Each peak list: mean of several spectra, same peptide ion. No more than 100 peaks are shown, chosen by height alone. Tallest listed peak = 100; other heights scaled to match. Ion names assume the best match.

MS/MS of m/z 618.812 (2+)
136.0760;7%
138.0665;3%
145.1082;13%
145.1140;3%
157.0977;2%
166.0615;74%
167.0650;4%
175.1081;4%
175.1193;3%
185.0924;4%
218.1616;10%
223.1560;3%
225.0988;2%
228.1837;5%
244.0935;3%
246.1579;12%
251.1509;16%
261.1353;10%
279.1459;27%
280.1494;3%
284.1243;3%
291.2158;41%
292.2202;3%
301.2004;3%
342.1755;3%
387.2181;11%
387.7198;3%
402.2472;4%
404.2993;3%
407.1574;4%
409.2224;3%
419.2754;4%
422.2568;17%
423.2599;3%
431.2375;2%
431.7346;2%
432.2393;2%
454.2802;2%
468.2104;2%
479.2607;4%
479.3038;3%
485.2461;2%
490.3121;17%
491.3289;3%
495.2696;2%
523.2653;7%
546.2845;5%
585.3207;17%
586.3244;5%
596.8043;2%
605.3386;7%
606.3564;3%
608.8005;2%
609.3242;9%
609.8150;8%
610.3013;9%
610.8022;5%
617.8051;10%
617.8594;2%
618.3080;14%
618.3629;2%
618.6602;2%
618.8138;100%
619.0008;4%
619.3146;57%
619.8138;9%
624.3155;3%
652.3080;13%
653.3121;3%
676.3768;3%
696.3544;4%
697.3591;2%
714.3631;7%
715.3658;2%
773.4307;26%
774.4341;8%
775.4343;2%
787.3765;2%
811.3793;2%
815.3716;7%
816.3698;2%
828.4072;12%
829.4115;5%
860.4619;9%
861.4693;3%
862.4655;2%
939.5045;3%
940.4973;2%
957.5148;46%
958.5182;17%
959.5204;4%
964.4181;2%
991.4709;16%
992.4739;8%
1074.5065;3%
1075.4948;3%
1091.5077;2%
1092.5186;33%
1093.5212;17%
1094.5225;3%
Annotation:
136.0760: immonium Y
145.1082: cleaved tag
218.1616: a1
246.1579: b1
291.2158: y1
292.2202: y1 13C
407.1574: internal YNE
409.2224: b2
422.2568: y2
423.2599: y2 13C
495.2696: a3
523.2653: b3
585.3207: y3
586.3244: y3 13C
609.8150: precursor-H2O²⁺
610.3013: precursor-NH3²⁺
610.8022: precursor-NH3²⁺ 13C
618.8138: precursor²⁺
619.3146: precursor²⁺ 13C
619.8138: precursor²⁺ 13C2
624.3155: a4
652.3080: b4
653.3121: b4 13C
696.3544: y4-H2O
697.3591: y4-H2O 13C
714.3631: y4
715.3658: y4 13C
787.3765: a5
811.3793: y5-NH3
815.3716: b5
816.3698: b5 13C
828.4072: y5
829.4115: y5 13C
991.4709: y6
992.4739: y6 13C
Interpretation: [iTRAQ4plex]-TYNEYMK[iTRAQ4plex]
How sure: 0.99
Runners-up: none in contention
Mods: an iTRAQ 4-plex tag on the N-terminus and an iTRAQ 4-plex tag on K7 | Elemental formula: C50[13C]6H85N11[15N]2O16S | Theoretical neutral mass: 1235.6100 Da | Explained intensity: 46% | Stretches of unproven order: none

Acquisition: Sample organism: Plasmodium falciparum. MS/MS fragmentation: HCD.